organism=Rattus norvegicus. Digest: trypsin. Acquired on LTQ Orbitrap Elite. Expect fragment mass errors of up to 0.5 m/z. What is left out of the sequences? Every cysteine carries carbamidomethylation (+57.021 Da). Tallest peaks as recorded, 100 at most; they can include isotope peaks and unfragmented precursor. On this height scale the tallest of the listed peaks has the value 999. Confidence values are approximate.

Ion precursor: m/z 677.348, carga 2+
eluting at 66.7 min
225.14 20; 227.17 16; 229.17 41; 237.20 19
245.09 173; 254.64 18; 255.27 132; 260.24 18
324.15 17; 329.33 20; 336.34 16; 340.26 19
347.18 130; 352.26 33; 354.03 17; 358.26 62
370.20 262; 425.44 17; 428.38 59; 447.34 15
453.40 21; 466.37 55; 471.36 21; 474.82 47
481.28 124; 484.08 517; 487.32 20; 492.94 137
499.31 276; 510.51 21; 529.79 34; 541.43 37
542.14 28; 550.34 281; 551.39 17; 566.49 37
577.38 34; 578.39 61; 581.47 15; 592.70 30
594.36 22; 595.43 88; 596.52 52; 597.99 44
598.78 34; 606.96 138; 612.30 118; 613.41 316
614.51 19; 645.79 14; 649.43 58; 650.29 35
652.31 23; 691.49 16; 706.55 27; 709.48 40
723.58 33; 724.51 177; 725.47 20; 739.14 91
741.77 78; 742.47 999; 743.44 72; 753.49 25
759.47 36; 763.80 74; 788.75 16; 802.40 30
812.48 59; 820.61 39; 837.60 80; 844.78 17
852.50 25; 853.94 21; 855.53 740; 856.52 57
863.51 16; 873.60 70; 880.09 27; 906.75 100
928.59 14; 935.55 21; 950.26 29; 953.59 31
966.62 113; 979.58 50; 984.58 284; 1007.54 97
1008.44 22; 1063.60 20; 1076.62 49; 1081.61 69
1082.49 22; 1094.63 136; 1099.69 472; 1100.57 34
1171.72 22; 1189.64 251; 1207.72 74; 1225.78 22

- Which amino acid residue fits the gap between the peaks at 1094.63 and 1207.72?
  The gap comes to 113.09. The residue that fits is leucine or isoleucine (L/I), residue mass 113.08.

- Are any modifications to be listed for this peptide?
  Modified: yes (formylation on the N-terminus).

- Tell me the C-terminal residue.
  It is lysine (K).

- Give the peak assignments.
  y2 (260.24) | y3 (347.18) | y5 (613.41) | y6 (742.47) | y7 (855.53) | y8 (984.58) | y8^2 (492.94) | y9 (1099.69) | y9^2 (550.34) | y10^2 (606.96) | b2 (255.27) | b3 (370.20) | b4 (499.31) | b5 (612.30) | b8 (1007.54) | b9 (1094.63) | b10 (1207.72) | y3-H2O (329.33) | y4-H2O (466.37) | y5-H2O (595.43) | y6-H2O (724.51) | y7-H2O (837.60) | y8-H2O (966.62) | y8-H2O^2 (484.08) | y9-H2O (1081.61) | b3-H2O (352.26) | b4-H2O (481.28) | b5-H2O (594.36) | b7-H2O (852.50) | b9-H2O (1076.62) | b10-H2O (1189.64) | a4 (471.36) | a8 (979.58) | y5 isotope (614.51) | y6 isotope (743.44) | y7 isotope (856.52) | b8 isotope (1008.44) | y9 isotope (1100.57)

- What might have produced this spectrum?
  [Formyl]-ILDEIEEHSIK
Probability: 85%
Other possibilities: none of these, probability 15%

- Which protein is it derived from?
  Septin-2 (Septin2, Q91Y81), residues 199 to 209 (not unique: other genes encoding it, 1).